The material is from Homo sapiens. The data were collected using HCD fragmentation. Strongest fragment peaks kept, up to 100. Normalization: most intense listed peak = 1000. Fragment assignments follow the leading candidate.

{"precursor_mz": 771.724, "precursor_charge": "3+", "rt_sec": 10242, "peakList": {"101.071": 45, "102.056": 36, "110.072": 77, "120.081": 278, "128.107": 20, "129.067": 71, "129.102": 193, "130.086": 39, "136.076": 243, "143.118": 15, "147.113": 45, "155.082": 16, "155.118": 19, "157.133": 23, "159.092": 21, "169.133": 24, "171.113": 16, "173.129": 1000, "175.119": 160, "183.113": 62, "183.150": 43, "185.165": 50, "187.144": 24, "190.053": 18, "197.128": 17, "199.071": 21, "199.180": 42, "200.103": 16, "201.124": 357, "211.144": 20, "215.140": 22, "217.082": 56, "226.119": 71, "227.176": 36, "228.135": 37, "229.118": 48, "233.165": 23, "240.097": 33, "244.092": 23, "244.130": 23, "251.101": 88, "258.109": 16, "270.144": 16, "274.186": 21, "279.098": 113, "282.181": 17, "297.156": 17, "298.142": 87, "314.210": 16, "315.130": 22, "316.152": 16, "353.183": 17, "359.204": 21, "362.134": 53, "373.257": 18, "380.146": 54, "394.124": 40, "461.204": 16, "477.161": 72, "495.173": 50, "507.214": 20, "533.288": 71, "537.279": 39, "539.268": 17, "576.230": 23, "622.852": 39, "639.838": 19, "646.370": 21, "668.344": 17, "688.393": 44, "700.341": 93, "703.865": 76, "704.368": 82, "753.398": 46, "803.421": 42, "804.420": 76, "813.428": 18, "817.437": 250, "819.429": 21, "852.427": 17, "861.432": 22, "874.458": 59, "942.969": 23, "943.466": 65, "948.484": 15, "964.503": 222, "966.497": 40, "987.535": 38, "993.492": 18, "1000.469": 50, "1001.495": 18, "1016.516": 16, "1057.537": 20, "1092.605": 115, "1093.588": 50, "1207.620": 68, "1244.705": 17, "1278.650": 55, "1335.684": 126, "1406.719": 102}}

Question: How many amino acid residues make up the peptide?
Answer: Length: 21 residues.

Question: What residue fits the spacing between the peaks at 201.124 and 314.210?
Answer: The distance between the peaks is 113.086, which fits the residue mass of leucine or isoleucine (L/I), 113.084.

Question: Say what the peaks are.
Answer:
175.119 → y(1)
274.186 → y(2)
373.257 → y(3)
533.288 → y(4)
646.370 → y(5)
817.437 → y(7)
964.503 → y(8)
1092.605 → y(9)
1207.620 → y(10)
1278.650 → y(11)
639.838 → y(11)++
1335.684 → y(12)
668.344 → y(12)++
1406.719 → y(13)
703.865 → y(13)++
753.398 → y(14)++
861.432 → y(16)++
942.969 → y(17)++
1000.469 → y(18)++
201.124 → b(2)
314.210 → b(3)
852.427 → y(16)-H2O++
183.113 → b(2)-H2O
173.129 → a(2)
101.071 → internal AG-CO
129.067 → internal AG
143.118 → internal VA-CO
171.113 → internal VA
199.071 → internal DT-H2O
199.180 → internal LL-CO
200.103 → internal AGA
217.082 → internal DT
227.176 → internal LL
228.135 → internal NI
229.118 → internal LD
244.092 → internal GAD
244.130 → internal DK
251.101 → internal DY-CO
279.098 → internal DY
298.142 → internal DTV-H2O
315.130 → internal AGAD
316.152 → internal DTV
362.134 → internal YDT-H2O
380.146 → internal YDT
394.124 → internal DYD
495.173 → internal DYDT
120.081 → imm. F
136.076 → imm. Y
704.368 → y(13)++ 13C

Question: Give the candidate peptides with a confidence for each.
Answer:
1. SLLDYDTVAGADKFGNIC[+57.0215]VVR: 0.99

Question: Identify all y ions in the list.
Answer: y1, y2, y3, y4, y5, y7, y8, y9, y10, y11, y12, y13, y14, y16, y17 and y18.

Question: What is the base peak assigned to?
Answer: Peak at m/z 173.129, assigned a(2): the first 2 residues (SL), charge 1+, minus CO.

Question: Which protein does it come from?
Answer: Splicing factor 3B subunit 3 (SF3B3, Q15393), residues 1037 to 1057.